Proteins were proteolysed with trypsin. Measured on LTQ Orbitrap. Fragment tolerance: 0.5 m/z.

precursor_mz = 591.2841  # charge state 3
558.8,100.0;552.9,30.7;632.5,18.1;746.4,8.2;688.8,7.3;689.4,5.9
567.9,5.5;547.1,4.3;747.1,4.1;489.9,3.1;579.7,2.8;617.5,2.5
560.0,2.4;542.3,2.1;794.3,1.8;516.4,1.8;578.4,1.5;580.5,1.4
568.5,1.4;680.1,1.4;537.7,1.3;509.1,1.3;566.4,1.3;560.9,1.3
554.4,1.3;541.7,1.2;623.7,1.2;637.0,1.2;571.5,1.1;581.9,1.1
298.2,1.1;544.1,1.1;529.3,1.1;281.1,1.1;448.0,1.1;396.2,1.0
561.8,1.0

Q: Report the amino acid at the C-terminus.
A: Arginine, written R.

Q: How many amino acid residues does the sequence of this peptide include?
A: Its length is 14 residues.

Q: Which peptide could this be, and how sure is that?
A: S[Phospho]LDIERPTYTNLNR (99%)

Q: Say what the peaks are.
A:
mz,ion
489.9,y8++
558.8,parent-H3PO4+++
567.9,y9++
579.7,b10-H3PO4++
617.5,y5
632.5,y10++
688.8,y11++
746.4,y12++